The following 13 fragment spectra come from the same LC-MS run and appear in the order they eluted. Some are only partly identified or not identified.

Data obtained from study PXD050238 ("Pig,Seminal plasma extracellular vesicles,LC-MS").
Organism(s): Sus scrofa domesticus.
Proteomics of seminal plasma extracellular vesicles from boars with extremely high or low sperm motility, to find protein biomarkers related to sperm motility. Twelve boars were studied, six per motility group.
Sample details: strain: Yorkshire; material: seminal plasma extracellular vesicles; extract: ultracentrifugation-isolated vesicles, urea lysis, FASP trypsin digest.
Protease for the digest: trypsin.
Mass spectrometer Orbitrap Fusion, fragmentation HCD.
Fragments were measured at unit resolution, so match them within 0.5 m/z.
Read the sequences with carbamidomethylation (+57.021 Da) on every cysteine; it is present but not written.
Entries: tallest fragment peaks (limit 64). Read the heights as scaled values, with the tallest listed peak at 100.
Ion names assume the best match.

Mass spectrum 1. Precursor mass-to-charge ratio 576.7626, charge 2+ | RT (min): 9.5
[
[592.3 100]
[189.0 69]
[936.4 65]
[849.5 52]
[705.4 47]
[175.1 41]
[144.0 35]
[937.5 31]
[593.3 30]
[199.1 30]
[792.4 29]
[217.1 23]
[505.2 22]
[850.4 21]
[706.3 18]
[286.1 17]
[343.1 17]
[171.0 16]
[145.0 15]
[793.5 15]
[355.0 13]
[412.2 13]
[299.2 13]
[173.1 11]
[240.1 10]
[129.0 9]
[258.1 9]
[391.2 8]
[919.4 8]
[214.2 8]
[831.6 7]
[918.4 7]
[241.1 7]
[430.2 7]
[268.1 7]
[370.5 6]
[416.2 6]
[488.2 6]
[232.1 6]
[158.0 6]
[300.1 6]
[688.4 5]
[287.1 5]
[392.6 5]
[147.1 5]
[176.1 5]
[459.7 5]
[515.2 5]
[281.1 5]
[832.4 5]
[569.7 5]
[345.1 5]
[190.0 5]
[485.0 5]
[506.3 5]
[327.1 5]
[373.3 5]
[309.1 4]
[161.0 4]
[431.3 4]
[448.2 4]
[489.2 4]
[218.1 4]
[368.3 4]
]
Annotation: {"y1-NH3": 158.0, "y1": 175.1, "a2": 189.0, "b2-H2O": 199.1, "b2": 217.1, "b3-H2O": 286.1, "b4-H2O": 343.1, "y3": 391.2, "b5-H2O": 430.2, "b5": 448.2, "y4-NH3": 488.2, "y4": 505.2, "y4 iso1": 506.3, "y5": 592.3, "y5 iso1": 593.3, "y6-NH3": 688.4, "y6": 705.4, "y6 iso1": 706.3, "y7": 792.4, "y7 iso1": 793.5, "y8": 849.5, "y8 iso1": 850.4, "y9-H2O": 918.4, "y9-NH3": 919.4, "y9": 936.4, "y9 iso1": 937.5}
Candidate: DTSGSISNTDR (0.99)
Elemental formula: C43H73N15O22 | Mass error: +4.5 ppm | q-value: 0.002 | Order taken from the database: D1-T2, T9-D10

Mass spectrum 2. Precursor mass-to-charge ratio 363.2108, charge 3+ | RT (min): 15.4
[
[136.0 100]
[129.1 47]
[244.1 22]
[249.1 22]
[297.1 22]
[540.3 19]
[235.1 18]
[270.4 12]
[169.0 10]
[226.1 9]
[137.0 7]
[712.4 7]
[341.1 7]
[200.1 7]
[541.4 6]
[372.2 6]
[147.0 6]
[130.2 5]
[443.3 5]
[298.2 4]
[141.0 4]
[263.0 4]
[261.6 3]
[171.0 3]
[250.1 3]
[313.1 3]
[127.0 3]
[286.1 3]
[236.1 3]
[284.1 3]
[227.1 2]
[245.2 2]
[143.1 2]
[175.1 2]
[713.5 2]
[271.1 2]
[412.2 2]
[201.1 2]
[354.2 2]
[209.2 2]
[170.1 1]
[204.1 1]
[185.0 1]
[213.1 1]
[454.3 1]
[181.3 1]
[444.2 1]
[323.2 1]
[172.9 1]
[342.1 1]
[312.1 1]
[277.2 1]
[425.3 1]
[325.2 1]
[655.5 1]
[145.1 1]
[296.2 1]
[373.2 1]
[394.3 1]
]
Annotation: {"y1-H2O": 129.1, "imm. Y": 136.0, "y1": 147.0, "y2-H2O": 226.1, "a2": 235.1, "y2": 244.1, "y3": 372.2, "y3 iso1": 373.2, "y4": 443.3, "y4 iso1": 444.2, "y5": 540.3, "y5 iso1": 541.4, "y7": 712.4, "y7 iso1": 713.5}
Candidate: VYIGDPAKPK (0.99)
Elemental formula: C51H82N12O14 | Mass error: +3.0 ppm | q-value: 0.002 | Order taken from the database: V1-I3, G4-D5

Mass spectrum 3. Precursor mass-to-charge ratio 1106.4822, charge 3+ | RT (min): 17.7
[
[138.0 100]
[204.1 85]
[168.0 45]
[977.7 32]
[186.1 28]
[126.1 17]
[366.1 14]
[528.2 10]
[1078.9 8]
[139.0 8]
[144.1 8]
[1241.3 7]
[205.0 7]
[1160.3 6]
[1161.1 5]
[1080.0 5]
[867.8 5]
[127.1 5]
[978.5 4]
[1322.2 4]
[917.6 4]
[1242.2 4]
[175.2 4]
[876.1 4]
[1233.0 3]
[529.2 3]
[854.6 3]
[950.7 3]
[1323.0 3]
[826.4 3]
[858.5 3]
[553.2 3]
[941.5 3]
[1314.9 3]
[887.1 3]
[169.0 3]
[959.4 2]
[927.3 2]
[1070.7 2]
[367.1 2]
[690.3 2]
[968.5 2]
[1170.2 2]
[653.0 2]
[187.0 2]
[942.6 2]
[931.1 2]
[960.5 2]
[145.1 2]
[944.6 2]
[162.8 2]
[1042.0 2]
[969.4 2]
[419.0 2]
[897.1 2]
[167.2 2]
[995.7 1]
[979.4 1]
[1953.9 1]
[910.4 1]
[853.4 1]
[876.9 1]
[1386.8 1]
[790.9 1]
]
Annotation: nothing assigned
Candidate: unknown

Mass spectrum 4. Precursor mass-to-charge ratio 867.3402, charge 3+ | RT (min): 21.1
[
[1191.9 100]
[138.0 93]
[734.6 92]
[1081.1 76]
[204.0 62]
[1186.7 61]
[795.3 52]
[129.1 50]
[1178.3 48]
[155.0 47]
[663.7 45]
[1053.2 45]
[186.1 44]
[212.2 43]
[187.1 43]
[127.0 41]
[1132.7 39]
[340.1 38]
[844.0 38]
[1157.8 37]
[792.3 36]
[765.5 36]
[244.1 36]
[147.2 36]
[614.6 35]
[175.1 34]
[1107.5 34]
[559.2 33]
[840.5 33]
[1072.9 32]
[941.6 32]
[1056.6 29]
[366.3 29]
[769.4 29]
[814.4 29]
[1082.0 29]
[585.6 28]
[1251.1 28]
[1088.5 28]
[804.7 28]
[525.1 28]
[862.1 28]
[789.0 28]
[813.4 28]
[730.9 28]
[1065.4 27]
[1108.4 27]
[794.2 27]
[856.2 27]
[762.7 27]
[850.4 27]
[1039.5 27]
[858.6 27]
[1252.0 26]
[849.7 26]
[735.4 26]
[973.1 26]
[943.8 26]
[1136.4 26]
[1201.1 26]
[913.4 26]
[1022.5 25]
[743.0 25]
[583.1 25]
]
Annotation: nothing assigned
Candidate: none found

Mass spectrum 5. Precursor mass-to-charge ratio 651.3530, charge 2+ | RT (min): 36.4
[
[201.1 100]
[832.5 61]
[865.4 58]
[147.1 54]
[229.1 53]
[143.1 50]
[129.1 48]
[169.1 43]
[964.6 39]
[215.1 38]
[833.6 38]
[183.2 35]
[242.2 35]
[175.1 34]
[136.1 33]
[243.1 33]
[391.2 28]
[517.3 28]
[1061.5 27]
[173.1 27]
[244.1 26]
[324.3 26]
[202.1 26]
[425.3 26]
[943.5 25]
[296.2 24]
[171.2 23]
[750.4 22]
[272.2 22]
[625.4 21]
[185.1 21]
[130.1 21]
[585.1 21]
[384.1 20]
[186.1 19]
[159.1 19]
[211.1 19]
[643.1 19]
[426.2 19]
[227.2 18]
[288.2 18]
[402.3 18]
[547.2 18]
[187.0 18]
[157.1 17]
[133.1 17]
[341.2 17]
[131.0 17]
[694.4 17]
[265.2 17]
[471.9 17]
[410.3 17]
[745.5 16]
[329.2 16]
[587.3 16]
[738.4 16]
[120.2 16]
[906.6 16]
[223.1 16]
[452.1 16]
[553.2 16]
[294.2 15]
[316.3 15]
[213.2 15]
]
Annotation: {"y1-H2O": 129.1, "y1": 147.1, "a2": 201.1, "b2-H2O": 211.1, "b2": 229.1, "b3-H2O": 324.3, "b4-H2O": 452.1, "y5": 517.3, "y7": 745.5, "y8": 832.5, "y8 iso1": 833.6}
Candidate: EVLQSLDAEAVK (0.95)
Elemental formula: C56H96N14O21 | Mass error: +3.1 ppm | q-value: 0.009 | Order taken from the database: E1-V2, L3-Q4, L6-D7, A8-V11

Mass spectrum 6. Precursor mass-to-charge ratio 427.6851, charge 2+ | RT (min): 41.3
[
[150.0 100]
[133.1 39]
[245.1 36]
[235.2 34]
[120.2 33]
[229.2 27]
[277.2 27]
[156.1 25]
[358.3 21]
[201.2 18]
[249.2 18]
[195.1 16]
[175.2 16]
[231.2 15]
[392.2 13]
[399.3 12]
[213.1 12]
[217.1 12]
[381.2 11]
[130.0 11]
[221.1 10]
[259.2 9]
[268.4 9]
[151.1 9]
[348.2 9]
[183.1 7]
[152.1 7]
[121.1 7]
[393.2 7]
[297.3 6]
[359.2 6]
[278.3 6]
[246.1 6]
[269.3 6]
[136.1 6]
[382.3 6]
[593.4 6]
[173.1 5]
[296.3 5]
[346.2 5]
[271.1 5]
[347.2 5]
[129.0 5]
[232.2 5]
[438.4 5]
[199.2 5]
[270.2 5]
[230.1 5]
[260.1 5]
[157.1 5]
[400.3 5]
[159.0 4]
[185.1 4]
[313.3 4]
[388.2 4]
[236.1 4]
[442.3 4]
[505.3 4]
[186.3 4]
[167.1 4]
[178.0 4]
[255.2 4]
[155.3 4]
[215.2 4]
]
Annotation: {"imm. F": 120.2, "y1": 150.0, "a2": 201.2, "y2": 221.1, "b2": 229.2, "b3": 358.3, "b3 iso1": 359.2, "b4": 505.3}
Candidate: IDEFEAM (0.50)

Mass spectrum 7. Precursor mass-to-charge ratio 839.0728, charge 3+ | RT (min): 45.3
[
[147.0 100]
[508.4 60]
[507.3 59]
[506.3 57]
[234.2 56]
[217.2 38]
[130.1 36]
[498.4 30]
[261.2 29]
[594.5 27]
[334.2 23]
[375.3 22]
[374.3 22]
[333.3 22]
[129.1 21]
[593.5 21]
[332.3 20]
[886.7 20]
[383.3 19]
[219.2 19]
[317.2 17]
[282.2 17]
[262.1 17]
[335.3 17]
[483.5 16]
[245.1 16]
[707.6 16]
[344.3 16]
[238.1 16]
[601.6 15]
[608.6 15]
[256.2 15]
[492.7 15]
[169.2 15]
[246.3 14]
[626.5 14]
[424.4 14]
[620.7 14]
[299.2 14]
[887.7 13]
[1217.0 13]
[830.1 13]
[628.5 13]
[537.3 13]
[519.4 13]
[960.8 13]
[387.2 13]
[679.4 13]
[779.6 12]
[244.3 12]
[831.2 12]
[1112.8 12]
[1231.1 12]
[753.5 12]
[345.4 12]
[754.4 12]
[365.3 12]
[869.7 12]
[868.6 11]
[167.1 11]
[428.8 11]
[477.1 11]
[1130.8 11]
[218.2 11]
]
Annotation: {"y1-H2O": 129.1, "y1-NH3 or b2++": 130.1, "y1": 147.0, "y2-NH3": 217.2, "y2": 234.2, "y3-H2O": 317.2, "b3": 387.2, "b4-NH3": 498.4, "y7": 679.4, "b7": 886.7, "b7 iso1": 887.7, "b18-H2O++ or y10": 960.8}
Candidate: EEQKQNEPFVAPSAPALTDGATSQ (0.90)
Elemental formula: C107H167N29O41 | Mass error: +3.6 ppm | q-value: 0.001 | Order taken from the database: E1-Q3, K4-E7, P8-L17, T18-T22

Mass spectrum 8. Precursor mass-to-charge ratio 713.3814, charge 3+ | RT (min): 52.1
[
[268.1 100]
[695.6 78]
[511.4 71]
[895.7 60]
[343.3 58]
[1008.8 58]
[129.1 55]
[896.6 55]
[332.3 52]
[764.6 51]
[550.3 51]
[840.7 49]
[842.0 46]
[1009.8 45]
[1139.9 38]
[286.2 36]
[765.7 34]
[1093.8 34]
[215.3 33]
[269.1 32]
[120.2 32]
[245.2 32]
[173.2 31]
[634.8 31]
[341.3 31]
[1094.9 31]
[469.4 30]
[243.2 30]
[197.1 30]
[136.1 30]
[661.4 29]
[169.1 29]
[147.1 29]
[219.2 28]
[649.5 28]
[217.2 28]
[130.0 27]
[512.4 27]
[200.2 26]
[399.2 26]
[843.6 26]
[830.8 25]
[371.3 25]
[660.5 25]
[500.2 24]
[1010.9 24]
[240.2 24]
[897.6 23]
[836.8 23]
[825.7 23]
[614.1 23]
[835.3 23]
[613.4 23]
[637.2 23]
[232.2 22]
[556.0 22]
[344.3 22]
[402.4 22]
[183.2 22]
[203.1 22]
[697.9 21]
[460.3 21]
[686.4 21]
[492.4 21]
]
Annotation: {"y1-H2O": 129.1, "y1": 147.1, "a2": 215.3, "b2": 243.2, "y3": 343.3, "b3": 371.3, "b4": 500.2, "y5": 511.4, "y5 iso1": 512.4, "b5": 613.4, "y12++": 634.8, "y8": 840.7, "a7": 843.6}
Candidate: LEKEIEELENADTLPAPVK (0.99)
Elemental formula: C94H156N22O34 | Mass error: +3.2 ppm | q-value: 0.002 | Order taken from the database: L1-E2, L8-A11, D12-L14, P15-A16, P17-V18

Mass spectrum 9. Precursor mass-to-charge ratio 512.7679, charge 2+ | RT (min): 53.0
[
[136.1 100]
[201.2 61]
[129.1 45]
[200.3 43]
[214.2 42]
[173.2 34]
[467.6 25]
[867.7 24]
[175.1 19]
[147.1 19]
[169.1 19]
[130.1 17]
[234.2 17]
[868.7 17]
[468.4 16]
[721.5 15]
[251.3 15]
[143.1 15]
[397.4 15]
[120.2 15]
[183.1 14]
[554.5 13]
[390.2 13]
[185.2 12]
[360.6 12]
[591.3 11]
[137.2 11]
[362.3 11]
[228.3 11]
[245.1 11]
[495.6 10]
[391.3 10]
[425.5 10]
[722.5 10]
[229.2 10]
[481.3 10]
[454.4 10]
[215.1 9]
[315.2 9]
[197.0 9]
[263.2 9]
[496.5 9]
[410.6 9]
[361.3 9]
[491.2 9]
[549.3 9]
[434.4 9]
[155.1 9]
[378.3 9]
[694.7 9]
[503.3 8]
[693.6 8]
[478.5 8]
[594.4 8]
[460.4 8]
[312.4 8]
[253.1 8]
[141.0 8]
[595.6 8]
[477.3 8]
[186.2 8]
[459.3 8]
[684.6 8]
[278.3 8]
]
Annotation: nothing assigned
Candidate: no confident match

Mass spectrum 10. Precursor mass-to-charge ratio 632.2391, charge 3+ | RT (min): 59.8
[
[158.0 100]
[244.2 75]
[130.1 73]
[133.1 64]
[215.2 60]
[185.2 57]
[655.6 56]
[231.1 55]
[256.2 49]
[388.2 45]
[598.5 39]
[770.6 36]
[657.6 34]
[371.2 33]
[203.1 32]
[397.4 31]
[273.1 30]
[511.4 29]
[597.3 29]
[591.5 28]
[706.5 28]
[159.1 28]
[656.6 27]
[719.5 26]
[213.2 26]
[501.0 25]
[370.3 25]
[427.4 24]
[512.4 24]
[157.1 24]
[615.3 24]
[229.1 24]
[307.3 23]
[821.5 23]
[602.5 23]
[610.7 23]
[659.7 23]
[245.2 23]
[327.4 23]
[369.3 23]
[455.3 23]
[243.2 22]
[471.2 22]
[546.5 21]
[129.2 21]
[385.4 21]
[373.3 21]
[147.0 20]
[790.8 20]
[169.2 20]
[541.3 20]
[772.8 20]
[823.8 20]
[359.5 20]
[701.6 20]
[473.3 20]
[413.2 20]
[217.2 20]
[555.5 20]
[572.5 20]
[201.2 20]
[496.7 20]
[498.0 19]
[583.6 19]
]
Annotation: nothing assigned
Candidate: unknown

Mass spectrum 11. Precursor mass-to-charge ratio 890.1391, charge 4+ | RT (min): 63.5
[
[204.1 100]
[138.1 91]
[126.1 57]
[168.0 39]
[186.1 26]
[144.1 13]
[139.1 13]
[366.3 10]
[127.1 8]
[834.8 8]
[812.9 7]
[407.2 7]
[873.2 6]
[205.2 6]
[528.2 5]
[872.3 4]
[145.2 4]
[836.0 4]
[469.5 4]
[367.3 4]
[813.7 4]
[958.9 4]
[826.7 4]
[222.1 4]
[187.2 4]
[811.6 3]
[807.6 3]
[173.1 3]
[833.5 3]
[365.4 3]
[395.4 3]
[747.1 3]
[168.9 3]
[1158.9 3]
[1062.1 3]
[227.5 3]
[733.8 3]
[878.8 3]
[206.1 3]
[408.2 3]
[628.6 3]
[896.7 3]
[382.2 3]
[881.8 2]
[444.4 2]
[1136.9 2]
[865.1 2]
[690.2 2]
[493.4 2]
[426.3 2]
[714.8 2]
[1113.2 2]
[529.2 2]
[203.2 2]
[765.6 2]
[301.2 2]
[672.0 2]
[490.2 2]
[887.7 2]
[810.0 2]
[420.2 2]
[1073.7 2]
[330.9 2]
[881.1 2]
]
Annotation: nothing assigned
Candidate: no confident match

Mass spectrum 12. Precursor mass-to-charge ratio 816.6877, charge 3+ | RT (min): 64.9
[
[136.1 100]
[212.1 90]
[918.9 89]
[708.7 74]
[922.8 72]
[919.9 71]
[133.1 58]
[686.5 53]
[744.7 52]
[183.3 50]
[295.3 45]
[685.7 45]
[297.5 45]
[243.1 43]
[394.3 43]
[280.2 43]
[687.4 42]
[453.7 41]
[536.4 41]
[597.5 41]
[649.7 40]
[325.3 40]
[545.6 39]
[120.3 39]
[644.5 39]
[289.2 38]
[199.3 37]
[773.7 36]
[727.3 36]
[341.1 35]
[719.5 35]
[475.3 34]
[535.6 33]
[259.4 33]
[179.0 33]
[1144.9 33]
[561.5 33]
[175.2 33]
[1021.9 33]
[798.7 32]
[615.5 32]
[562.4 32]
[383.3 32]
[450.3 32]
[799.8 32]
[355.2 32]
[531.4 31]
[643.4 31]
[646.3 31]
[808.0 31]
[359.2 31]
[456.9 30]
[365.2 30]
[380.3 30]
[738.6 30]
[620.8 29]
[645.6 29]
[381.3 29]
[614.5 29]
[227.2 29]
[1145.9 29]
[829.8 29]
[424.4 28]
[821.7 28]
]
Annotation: nothing assigned
Candidate: none found

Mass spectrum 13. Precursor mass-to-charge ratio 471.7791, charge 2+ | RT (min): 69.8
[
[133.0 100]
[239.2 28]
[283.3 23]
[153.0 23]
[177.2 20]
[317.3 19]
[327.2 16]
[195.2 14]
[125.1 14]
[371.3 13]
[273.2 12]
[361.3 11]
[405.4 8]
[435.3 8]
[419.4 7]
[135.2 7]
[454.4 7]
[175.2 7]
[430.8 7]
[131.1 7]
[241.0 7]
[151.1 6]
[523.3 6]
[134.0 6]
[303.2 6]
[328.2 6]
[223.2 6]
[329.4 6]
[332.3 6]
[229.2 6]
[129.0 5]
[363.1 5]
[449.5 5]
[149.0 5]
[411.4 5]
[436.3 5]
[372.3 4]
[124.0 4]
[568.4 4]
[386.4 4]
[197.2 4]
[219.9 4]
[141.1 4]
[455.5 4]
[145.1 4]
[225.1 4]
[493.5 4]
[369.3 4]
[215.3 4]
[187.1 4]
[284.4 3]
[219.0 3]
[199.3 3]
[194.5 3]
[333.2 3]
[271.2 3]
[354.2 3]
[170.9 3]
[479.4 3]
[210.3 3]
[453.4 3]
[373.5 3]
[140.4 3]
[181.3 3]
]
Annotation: nothing assigned
Candidate: not identified